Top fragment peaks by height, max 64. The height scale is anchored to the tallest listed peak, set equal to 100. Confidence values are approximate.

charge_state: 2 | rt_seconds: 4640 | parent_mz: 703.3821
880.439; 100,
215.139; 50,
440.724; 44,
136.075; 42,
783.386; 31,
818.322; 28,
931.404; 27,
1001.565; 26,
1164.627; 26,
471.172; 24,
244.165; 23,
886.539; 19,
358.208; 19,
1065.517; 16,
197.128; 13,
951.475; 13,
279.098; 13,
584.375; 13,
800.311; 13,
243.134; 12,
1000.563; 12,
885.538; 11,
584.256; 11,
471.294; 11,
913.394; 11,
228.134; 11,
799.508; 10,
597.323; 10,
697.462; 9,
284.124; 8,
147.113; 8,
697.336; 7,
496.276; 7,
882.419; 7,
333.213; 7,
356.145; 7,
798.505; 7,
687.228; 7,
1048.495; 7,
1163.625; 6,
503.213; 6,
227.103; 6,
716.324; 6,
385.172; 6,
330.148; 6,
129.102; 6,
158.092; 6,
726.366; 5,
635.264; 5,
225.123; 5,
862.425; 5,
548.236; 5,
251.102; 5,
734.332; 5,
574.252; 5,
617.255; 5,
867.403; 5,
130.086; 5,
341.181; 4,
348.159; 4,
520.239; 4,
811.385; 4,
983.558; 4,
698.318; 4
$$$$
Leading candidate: ELYDSTLLLNPK
Certainty: 99%
Competing matches: n/a
Formula: C64H104N14O21
Theoretical neutral mass: 1404.7500 Da
Precursor error: -0.3 ppm
Matched intensity: 29%
Bond coverage: 10 of 11
Fragment assignments: y1-18 (129.10) | y1-17 (130.09) | immonium Y (136.08) | y1 (147.11) | a2 (215.14) | b2-18 (225.12) | b2 (243.13) | y2 (244.17) | y3-17 (341.18) | y3 (358.21) | y4 (471.29) | b4-18 (503.21) | y5 (584.38) | y6 (697.46) | y7 (798.51) | y8 (885.54) | y9 (1000.56) | y10 (1163.63)
Apparently also in the isolation window: ISM(+15.99)PEEDLLNAPGETYSVK/3 at m/z 703.67, with y3 (333.21) | b3 (348.16) | y4 (496.28) | b5 (574.25) | y5 (597.32) | y6 (726.37) | y7 (783.39) | b7 (818.32) | y8 (880.44) | b8 (931.40) | y9 (951.48) | y10 (1065.52)

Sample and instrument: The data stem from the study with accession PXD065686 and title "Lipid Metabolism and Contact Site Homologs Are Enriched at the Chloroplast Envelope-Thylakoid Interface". The analysed material came from Lathyrus oleraceus. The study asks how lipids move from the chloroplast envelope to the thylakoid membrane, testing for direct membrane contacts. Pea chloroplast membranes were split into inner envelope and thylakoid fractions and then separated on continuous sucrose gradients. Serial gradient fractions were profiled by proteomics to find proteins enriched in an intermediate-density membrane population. Conditions of this sample: material: chloroplast membrane fraction; extract: sucrose gradient membrane fraction, in-gel tryptic digest. Digestion: trypsin. The experiment used Orbitrap Eclipse as its mass spectrometer.